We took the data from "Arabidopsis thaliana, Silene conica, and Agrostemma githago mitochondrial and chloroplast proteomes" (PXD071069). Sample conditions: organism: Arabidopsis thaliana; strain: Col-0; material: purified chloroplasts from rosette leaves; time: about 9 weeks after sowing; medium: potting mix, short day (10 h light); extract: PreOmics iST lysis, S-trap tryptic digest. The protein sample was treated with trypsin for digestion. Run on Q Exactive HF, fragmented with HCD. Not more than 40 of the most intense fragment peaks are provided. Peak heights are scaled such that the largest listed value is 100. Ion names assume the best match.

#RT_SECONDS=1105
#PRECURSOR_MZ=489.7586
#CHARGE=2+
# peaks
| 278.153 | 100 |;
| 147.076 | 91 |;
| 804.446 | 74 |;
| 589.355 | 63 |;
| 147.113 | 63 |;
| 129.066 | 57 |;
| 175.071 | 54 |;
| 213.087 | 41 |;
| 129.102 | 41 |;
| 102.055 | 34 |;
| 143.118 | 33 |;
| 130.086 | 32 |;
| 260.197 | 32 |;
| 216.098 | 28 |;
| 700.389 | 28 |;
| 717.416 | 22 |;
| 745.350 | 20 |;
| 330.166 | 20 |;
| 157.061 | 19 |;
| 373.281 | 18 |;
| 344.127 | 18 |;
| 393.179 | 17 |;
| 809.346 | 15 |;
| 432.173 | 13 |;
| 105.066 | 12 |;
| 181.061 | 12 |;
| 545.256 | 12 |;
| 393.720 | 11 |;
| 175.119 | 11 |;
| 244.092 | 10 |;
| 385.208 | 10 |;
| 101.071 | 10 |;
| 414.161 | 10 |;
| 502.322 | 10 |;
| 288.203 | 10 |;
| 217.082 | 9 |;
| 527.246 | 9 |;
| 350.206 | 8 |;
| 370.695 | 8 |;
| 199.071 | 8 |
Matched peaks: 147.113 is y1 +K, 260.197 is y2 +L, 373.281 is y3 +I, 502.322 is y4 +E, 589.355 is y5 +S, 717.416 is y6 +Q, 804.446 is y7 +S, 175.071 is b2 +SS, 129.102 is y1-H2O, 130.086 is y1-NH3, 700.389 is y6-NH3, 350.206 is y6-H2O²⁺, 393.720 is y7-H2O²⁺, 157.061 is b2-H2O, 244.092 is b3-H2O, 147.076 is a2, 199.071 is SE-H2O internal, 216.098 is SQ internal, 217.082 is SE internal, 330.166 is SEI internal, 432.173 is SQSE internal, 101.071 is immonium Q, 102.055 is immonium E
Best hit: SSSQSEILK (firm, 99%)
Mods: none; Molecular formula: C40H71N11O17; Precursor error: -0.3 ppm; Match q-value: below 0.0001; Measured neutral mass: 977.503 Da